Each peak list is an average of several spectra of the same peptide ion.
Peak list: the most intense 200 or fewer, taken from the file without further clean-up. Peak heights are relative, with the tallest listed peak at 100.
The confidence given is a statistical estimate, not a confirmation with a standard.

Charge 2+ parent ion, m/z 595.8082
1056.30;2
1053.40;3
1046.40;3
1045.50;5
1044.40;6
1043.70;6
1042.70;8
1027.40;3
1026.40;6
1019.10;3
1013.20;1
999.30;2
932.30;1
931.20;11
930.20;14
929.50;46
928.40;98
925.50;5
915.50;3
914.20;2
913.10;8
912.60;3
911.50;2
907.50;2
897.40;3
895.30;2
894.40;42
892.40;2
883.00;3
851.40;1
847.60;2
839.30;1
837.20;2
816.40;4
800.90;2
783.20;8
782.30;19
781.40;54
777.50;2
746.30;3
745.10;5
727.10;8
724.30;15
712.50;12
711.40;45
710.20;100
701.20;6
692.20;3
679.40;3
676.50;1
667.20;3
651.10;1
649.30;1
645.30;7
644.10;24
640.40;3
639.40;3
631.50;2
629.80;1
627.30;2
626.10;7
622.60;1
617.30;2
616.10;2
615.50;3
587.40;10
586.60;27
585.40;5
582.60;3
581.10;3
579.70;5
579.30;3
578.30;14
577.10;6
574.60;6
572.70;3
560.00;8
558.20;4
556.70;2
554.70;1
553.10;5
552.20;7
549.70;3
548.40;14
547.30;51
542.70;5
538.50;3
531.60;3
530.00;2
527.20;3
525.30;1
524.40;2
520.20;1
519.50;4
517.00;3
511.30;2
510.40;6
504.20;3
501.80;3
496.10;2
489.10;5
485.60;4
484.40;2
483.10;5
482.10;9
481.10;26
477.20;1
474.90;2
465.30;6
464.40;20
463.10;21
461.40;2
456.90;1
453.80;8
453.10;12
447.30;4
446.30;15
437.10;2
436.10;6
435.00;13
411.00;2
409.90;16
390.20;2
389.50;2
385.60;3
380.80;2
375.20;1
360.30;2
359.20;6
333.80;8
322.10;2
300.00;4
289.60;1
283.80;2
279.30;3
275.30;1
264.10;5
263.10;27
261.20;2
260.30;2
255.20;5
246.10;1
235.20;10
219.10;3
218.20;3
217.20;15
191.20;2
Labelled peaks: 359.20 is y(3) | 446.30 is y(4) | 547.30 is y(5) | 710.20 is y(6) | 781.40 is y(7) | 928.40 is y(8) | 263.10 is b(2) | 409.90 is b(3) | 481.10 is b(4) | 644.10 is b(5) | 745.10 is b(6) | 1044.40 is b(9) | 463.10 is b(4)-H2O | 626.10 is b(5)-H2O | 727.10 is b(6)-H2O | 235.20 is a(2) | 453.10 is a(4) | 586.60 is precursor-H2O++ | 360.30 is y(3) isotope | 411.00 is b(3) isotope | 447.30 is y(4) isotope | 482.10 is b(4) isotope | 548.40 is y(5) isotope | 782.30 is y(7) isotope | 929.50 is y(8) isotope
Call: FDFAYTSVLK
Est. probability: 99%
Theoretical neutral mass: 1189.6019 Da
Species: Escherichia coli

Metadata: The sample comes from Escherichia coli. Which fragmentation method? CID. Fragment masses are of low resolution, good to about 0.5 m/z.